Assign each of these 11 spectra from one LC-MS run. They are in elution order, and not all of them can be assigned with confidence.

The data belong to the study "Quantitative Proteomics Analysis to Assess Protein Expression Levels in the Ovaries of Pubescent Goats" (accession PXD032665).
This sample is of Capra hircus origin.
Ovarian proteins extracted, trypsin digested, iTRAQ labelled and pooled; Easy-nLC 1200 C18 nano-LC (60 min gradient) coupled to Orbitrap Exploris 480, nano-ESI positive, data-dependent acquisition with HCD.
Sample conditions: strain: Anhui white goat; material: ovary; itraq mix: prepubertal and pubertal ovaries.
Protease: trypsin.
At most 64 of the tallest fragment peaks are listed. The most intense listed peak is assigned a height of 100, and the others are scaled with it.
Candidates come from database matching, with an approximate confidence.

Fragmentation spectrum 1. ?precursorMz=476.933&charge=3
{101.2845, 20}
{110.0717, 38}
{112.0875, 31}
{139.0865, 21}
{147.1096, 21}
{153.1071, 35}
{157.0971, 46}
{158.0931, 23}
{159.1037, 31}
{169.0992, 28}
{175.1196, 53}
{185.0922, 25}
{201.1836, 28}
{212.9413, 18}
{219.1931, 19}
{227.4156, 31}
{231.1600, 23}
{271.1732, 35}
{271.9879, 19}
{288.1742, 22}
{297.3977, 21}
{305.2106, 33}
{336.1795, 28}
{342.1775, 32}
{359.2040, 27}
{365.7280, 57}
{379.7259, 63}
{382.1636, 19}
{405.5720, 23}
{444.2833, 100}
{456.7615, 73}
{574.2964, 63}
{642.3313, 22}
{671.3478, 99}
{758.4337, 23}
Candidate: [+304.2054]-RPAEPGASPSR [highly likely]
Peaks accounted for: immonium R-NH3 (112.0875); internal SP-CO (157.0971); y1-NH3 (158.0931); internal PA (169.0992); y1 (175.1196); internal SP (185.0922); b1²⁺ (231.1600); b2-NH3²⁺ (271.1732); intact tag (305.2106); y7²⁺ (336.1795); y3-NH3 (342.1775); y3 (359.2040); b4²⁺ (379.7259); b6²⁺ (456.7615); y6 (574.2964); y7 (671.3478); b4 (758.4337)

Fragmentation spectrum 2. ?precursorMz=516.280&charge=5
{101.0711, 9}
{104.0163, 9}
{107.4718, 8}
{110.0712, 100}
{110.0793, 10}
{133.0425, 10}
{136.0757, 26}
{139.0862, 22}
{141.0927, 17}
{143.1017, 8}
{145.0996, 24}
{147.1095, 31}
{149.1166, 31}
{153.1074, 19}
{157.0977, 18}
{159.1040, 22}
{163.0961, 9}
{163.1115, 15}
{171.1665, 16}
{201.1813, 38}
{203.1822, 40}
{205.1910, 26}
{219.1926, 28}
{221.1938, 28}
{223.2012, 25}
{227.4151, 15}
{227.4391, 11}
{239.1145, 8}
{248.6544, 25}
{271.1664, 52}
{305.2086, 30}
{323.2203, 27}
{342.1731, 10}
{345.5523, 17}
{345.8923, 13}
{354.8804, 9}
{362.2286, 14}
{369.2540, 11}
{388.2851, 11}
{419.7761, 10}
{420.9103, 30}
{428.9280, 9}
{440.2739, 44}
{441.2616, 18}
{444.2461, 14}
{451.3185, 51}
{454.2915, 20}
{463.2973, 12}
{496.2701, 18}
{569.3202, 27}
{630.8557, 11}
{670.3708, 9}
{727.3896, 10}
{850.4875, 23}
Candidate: unassigned

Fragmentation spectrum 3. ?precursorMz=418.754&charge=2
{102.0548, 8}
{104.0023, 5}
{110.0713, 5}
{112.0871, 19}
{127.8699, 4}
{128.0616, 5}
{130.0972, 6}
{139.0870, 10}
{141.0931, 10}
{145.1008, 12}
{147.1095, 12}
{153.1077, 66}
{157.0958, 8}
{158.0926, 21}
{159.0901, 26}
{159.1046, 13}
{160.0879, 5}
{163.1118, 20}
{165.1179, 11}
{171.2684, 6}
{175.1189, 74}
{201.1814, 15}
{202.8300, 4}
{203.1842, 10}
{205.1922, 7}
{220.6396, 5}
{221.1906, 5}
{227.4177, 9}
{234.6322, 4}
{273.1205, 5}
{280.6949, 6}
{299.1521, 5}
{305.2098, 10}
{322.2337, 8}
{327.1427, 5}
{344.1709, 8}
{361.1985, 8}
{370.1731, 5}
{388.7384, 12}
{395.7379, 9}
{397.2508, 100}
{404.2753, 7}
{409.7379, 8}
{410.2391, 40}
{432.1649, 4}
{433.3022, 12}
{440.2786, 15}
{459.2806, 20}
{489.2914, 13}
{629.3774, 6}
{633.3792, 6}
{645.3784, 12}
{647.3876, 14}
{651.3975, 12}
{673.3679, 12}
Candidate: no peptide assigned

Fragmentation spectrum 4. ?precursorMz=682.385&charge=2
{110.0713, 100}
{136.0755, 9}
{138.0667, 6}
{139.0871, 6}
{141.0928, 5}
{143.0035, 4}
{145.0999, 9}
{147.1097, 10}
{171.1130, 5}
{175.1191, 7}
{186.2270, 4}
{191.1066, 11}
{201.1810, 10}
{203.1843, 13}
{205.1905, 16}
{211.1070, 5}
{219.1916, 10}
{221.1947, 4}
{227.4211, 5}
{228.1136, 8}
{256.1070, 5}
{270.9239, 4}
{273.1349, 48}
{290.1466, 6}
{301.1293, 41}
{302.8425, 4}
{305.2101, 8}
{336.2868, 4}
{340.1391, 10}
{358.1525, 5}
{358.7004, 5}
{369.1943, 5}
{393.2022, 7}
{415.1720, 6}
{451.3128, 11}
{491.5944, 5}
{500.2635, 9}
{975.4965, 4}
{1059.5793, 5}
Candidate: not identified

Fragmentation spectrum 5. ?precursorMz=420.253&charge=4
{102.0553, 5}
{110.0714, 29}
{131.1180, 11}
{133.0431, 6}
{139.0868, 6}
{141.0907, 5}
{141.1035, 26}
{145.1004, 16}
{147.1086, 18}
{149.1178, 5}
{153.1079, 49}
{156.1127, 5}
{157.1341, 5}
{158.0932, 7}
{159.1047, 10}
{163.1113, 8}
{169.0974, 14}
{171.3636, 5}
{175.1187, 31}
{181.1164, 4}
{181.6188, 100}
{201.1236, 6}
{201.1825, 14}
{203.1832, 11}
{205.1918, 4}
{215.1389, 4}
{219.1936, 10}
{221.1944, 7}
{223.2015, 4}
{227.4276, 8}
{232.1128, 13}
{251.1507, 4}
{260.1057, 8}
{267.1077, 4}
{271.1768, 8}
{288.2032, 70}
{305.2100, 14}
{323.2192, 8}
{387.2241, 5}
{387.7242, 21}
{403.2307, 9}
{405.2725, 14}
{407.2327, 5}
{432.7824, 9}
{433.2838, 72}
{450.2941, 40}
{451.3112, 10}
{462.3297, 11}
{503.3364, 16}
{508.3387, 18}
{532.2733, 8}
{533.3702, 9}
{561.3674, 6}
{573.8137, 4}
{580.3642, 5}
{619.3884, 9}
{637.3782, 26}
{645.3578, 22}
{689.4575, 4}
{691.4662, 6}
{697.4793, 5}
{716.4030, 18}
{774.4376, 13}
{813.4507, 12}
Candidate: unassigned

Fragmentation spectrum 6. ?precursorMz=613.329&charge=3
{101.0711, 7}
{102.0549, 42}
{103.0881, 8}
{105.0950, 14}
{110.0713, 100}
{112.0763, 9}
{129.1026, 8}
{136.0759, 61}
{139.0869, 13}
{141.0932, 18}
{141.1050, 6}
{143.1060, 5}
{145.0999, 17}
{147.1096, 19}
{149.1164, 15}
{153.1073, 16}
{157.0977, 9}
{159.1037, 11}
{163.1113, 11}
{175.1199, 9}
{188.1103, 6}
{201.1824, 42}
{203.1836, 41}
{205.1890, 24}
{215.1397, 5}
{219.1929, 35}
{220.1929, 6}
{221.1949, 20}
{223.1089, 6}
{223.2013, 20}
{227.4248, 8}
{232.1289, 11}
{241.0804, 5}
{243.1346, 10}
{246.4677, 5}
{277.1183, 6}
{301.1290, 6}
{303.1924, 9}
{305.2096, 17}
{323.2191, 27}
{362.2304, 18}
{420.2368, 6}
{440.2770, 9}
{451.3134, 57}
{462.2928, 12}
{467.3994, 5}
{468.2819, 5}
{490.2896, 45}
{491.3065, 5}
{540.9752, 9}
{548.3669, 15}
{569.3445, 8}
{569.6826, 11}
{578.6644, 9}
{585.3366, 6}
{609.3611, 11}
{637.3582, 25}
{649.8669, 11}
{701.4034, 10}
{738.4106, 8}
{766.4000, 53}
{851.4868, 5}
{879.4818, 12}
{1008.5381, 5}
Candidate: [+304.2054]-GQFELEESYK[+304.2054] [highly likely]
Peaks accounted for: immonium Q (101.0711); immonium E (102.0549); immonium Y (136.0759); intact tag (305.2096); b1 (362.2304); y1 (451.3134); a2 (462.2928); b2 (490.2896); a3 (609.3611); b3 (637.3582); y3 (701.4034); b4 (766.4000); a5 (851.4868); b5 (879.4818); b6 (1008.5381)

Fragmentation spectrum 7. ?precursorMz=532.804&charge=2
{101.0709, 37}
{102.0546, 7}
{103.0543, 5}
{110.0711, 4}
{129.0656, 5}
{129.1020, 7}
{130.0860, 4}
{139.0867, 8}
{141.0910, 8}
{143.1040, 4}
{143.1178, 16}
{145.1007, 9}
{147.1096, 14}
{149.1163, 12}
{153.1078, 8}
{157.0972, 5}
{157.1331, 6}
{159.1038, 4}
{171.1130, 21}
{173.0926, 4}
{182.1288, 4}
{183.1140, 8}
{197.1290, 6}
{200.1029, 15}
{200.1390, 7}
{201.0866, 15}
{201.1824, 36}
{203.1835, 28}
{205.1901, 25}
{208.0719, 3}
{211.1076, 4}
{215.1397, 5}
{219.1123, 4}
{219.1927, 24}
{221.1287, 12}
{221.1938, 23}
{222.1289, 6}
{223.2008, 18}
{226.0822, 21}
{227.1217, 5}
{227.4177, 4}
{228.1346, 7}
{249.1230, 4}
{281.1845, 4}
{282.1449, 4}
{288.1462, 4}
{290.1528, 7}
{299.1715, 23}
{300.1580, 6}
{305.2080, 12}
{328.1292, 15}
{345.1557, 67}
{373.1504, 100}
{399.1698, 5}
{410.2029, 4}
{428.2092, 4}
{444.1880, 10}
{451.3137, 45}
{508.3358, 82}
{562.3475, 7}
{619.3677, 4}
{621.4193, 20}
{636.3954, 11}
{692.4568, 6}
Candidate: [+42.0106]-LC[+57.0215]GALGK[+304.2054] [about even]
Peaks accounted for: internal GALG (299.1715); intact tag (305.2080); a3 (345.1557); b3 (373.1504); b4 (444.1880); y1 (451.3137); y2 (508.3358); y3 (621.4193); y4 (692.4568)

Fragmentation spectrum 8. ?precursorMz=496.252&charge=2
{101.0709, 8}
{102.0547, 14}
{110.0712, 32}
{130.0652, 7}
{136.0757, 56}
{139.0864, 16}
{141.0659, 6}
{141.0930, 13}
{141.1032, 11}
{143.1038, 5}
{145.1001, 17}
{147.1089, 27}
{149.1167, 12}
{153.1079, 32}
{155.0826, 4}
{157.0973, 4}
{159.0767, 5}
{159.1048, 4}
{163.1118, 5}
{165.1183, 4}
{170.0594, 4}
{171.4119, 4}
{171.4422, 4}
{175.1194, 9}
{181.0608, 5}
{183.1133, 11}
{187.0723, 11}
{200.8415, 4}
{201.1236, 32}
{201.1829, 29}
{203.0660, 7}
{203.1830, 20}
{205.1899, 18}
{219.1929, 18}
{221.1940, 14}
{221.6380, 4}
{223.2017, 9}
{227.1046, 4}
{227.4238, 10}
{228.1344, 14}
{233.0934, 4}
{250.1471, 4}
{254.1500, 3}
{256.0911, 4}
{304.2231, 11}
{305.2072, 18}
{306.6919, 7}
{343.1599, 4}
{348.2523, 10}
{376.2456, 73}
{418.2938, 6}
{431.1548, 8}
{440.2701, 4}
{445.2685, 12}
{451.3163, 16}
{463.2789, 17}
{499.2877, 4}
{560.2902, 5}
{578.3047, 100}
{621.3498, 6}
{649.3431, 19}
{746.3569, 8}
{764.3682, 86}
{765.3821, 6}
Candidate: unknown

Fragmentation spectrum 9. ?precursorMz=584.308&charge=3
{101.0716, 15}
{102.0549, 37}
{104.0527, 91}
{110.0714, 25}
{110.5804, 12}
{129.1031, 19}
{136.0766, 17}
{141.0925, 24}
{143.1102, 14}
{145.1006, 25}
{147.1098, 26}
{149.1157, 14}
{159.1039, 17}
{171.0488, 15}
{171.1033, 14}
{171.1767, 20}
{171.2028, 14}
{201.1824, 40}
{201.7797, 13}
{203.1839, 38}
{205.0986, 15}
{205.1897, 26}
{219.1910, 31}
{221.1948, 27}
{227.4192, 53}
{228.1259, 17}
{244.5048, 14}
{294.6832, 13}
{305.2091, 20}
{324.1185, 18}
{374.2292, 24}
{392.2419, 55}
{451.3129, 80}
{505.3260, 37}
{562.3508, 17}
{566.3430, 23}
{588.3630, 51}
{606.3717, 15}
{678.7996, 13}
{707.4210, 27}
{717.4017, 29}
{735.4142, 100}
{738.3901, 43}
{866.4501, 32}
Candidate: [+304.2054]-SLTEMFGDDK[+304.2054] [almost certain]
Peaks accounted for: immonium E (102.0549); immonium M (104.0527); intact tag (305.2091); b1 (392.2419); y1 (451.3129); b2 (505.3260); y2 (566.3430); b3-H2O (588.3630); b3 (606.3717); a4 (707.4210); b4-H2O (717.4017); b4 (735.4142); y4 (738.3901); b5 (866.4501)

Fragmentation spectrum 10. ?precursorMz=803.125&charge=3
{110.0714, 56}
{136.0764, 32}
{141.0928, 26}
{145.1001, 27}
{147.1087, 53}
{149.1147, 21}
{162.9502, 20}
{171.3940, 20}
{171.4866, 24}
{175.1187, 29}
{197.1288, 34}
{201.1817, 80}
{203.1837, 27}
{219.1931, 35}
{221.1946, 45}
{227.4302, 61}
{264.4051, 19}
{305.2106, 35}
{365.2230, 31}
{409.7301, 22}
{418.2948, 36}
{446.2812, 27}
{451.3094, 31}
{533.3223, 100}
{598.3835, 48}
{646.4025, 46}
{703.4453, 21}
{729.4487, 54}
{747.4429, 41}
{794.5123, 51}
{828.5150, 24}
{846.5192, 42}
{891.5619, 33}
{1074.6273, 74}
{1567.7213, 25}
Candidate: [+304.2054]-LDITVLDVNDNPPVFK[+304.2054] [almost certain]
Peaks accounted for: internal PV (197.1288); intact tag (305.2106); b1 (418.2948); y5²⁺ (446.2812); y1 (451.3094); b2 (533.3223); y2 (598.3835); b3 (646.4025); b4-H2O (729.4487); b4 (747.4429); y4 (794.5123); b5-H2O (828.5150); b5 (846.5192); y5 (891.5619); b7 (1074.6273)

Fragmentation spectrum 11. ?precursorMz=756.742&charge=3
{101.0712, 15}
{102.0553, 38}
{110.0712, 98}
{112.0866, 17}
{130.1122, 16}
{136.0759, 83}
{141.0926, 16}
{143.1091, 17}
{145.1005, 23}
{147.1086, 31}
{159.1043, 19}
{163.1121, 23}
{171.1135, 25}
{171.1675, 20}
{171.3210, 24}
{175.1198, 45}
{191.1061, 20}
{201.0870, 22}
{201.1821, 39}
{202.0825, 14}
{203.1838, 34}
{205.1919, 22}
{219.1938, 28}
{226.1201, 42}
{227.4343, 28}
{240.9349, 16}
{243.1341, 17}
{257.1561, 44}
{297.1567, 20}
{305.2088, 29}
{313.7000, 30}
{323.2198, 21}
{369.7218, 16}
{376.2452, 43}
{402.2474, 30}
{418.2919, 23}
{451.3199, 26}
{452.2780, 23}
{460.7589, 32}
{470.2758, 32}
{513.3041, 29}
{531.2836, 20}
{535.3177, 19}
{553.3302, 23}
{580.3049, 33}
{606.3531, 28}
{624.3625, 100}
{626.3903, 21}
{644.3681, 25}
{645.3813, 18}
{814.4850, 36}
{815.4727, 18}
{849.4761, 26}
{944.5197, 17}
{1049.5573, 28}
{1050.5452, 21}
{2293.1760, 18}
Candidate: [+304.2054]-FTAPQAELYEAVLEVQR [almost certain]
Peaks accounted for: immonium Q (101.0712); immonium E (102.0553); immonium R-NH3 (112.0866); immonium Y (136.0759); y1 (175.1198); internal APQ (297.1567); y3 (402.2474); b1 (452.2780); y4 (531.2836); b2-H2O (535.3177); b2 (553.3302); b3-H2O (606.3531); b3 (624.3625); y5 (644.3681); y7 (814.4850); b5 (849.4761); b7 (1049.5573)